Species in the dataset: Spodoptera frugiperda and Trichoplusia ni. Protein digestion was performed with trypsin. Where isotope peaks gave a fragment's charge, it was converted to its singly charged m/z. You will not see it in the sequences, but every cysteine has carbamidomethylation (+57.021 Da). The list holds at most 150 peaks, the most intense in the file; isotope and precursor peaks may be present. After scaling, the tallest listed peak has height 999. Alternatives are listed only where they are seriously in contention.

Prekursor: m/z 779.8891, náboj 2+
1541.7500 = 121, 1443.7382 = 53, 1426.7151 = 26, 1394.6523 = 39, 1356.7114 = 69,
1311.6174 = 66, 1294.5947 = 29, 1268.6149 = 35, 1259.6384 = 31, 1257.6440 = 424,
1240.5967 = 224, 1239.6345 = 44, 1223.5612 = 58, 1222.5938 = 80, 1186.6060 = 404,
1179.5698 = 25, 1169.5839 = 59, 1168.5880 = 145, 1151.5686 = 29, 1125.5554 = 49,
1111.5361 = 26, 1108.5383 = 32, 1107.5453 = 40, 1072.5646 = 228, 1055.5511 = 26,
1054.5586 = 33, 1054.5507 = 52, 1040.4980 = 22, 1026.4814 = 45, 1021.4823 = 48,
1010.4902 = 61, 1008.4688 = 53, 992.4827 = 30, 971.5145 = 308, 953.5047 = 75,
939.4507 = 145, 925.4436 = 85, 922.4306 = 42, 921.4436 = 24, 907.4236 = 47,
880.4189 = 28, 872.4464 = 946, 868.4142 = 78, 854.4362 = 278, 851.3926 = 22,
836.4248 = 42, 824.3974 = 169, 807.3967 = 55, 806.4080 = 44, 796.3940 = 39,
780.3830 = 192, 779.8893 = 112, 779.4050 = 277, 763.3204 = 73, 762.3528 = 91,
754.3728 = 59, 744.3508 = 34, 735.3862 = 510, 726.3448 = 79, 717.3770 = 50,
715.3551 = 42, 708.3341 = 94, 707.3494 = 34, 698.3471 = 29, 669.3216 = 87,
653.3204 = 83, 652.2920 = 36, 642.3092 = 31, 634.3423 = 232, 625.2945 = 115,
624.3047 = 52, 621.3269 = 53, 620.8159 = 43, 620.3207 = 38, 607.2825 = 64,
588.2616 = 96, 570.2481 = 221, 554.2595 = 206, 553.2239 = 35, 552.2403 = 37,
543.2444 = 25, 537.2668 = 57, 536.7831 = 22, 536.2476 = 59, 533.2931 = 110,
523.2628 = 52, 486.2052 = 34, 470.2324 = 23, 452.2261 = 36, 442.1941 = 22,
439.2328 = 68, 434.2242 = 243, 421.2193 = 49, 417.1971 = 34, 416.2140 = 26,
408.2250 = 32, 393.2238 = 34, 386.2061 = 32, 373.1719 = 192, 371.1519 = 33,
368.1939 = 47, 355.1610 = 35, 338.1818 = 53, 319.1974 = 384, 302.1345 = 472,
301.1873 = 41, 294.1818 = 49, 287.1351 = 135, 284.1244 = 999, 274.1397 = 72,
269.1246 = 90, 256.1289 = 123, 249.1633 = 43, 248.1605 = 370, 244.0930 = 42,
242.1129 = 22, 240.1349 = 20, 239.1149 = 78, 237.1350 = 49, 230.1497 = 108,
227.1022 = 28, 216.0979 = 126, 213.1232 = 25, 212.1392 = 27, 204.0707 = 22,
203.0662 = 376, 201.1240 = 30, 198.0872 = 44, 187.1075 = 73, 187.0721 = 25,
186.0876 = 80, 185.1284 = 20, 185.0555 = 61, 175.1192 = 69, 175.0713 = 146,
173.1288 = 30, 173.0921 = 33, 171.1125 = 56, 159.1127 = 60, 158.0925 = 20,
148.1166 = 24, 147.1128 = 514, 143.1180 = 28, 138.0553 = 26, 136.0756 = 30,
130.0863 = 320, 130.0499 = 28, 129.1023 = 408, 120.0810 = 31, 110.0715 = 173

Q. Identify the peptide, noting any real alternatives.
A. DSVANTVHTTVDATK [confident]

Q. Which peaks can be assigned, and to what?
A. 147.1128 -> y1 | 248.1605 -> y2 | 319.1974 -> y3 | 434.2242 -> y4 | 533.2931 -> y5 | 634.3423 -> y6 | 735.3862 -> y7 | 368.1939 -> y7^2 | 872.4464 -> y8 | 971.5145 -> y9 | 1072.5646 -> y10 | 536.7831 -> y10^2 | 1186.6060 -> y11 | 1257.6440 -> y12 | 1356.7114 -> y13 | 1443.7382 -> y14 | 203.0662 -> b2 | 302.1345 -> b3 | 373.1719 -> b4 | 588.2616 -> b6 | 824.3974 -> b8 | 925.4436 -> b9 | 1026.4814 -> b10 | 1125.5554 -> b11 | 1311.6174 -> b13 | 129.1023 -> y1-18 | 130.0863 -> y1-17 | 230.1497 -> y2-18 | 301.1873 -> y3-18 | 416.2140 -> y4-18 | 417.1971 -> y4-17 | 717.3770 -> y7-18 | 854.4362 -> y8-18 | 953.5047 -> y9-18 | 1054.5507 -> y10-18 | 1168.5880 -> y11-18 | 1239.6345 -> y12-18 | 620.3207 -> y12-18^2 | 620.8159 -> y12-17^2 | 1426.7151 -> y14-17 | 185.0555 -> b2-18 | 284.1244 -> b3-18 | 355.1610 -> b4-18 | 570.2481 -> b6-18 | 669.3216 -> b7-18 | 907.4236 -> b9-18 | 1008.4688 -> b10-18 | 1107.5453 -> b11-18 | 1223.5612 -> b12-17 | 1294.5947 -> b13-17 | 1394.6523 -> b14-18 | 175.0713 -> a2 | 274.1397 -> a3 | 796.3940 -> a8 | 779.8893 -> parent^2 | 143.1180 -> int. VA-28 | 158.0925 -> int. AN-28 | 159.1127 -> int. SV-28 | 171.1125 -> int. VA | 173.0921 -> int. AT | 173.1288 -> int. TV-28 | 186.0876 -> int. AN | 187.0721 -> int. DA | 187.1075 -> int. SV | 198.0872 -> int. NT-18 | 201.1240 -> int. TV | 216.0979 -> int. NT | 237.1350 -> int. VH | 239.1149 -> int. HT | 269.1246 -> int. ANT-18 | 287.1351 -> int. ANT | 338.1818 -> int. TVH | 386.2061 -> int. VANT | 439.2328 -> int. TVHT | 452.2261 -> int. NTVH | 110.0715 -> H immonium | 148.1166 -> y1 M+1 | 204.0707 -> b2 M+1 | 249.1633 -> y2 M+1 | 1055.5511 -> y10-18 M+1 | 1169.5839 -> y11-18 M+1

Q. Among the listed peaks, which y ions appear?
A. y1, y2, y3, y4, y5, y6, y7, y8, y9, y10, y11, y12, y13 and y14.

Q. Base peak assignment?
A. The ion observed at m/z 284.1244 is b3-18. It represents the first 3 residues (DSV), charge 1+ after loss of water.

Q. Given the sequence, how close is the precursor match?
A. Expected m/z 779.8890; deviation +0.1 ppm.

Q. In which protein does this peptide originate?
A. SFRICE_000701 (SFRICE_000701, A0A2H1VSN4, Spodoptera frugiperda), residues 55 to 69; number of other genes with the same peptide: 1.